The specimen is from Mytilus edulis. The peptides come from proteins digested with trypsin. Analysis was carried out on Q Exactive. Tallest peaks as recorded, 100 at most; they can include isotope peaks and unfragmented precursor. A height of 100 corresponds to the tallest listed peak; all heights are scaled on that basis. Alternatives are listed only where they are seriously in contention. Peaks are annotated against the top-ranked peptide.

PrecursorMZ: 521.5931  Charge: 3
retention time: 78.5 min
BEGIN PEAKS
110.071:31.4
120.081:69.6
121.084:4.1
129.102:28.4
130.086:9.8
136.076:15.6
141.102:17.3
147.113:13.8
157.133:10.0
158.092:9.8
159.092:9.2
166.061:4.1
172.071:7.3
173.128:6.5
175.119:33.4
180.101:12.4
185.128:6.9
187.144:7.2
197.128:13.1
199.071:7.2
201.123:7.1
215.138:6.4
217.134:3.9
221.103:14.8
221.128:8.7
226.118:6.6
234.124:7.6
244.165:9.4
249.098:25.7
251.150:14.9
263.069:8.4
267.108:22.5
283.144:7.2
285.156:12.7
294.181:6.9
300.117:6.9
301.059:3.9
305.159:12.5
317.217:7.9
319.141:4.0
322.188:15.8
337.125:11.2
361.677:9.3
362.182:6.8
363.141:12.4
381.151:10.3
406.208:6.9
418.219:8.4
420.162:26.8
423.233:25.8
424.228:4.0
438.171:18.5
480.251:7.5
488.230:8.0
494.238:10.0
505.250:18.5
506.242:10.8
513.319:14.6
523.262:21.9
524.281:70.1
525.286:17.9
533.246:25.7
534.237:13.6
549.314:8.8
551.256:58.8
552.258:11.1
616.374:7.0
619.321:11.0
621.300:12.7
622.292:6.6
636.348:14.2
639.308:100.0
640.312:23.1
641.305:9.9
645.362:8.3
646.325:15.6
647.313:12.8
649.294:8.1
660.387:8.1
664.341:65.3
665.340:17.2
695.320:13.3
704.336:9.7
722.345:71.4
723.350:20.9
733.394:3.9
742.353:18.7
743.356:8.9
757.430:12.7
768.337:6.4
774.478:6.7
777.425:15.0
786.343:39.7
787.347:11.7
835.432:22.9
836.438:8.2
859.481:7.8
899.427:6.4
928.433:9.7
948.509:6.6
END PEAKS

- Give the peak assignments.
  y5 = 639.308, y6-CH4SO = 722.345, y4 = 524.281, imm(F) = 120.081, b6 = 664.341, b5 = 551.256, y6 = 786.343, y1 = 175.119, imm(H) = 110.071, b4-H2O = 420.162, y3 = 423.233, b5-H2O = 533.246, b2-H2O = 249.098, y5 isotope = 640.312, y7-CH4SO = 835.432, b2 = 267.108, a5 = 523.262, y6-CH4SO isotope = 723.350, b4 = 438.171, y4 isotope = 525.286, b6 isotope = 665.340, y2 = 322.188, b6-H2O = 646.325, b7 = 777.425, a6 = 636.348, b6-NH3 = 647.313, b11++ = 621.300, int NGL = 285.156, y2-NH3 = 305.159, b3-H2O = 363.141, y6 isotope = 787.347, b5 isotope = 552.258, b3 = 381.151, y1-NH3 = 158.092, int M(ox)D = 263.069, y7-CH4SO isotope = 836.438, int NG = 172.071, y3-NH3 = 406.208, y8-CH4SO = 948.509, y7 = 899.427, y6-H2O = 768.337, imm(F) isotope = 121.084

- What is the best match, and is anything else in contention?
  1) EHNGLLLM(ox)DTTFR	99%

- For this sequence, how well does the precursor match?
  The error is +1.0 ppm relative to the theoretical m/z of 521.5926.

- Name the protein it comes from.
  pyruvate carboxylase (MEDL_25754, A0A8S3RTJ0), residues 604 to 616.

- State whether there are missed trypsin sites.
  There are none.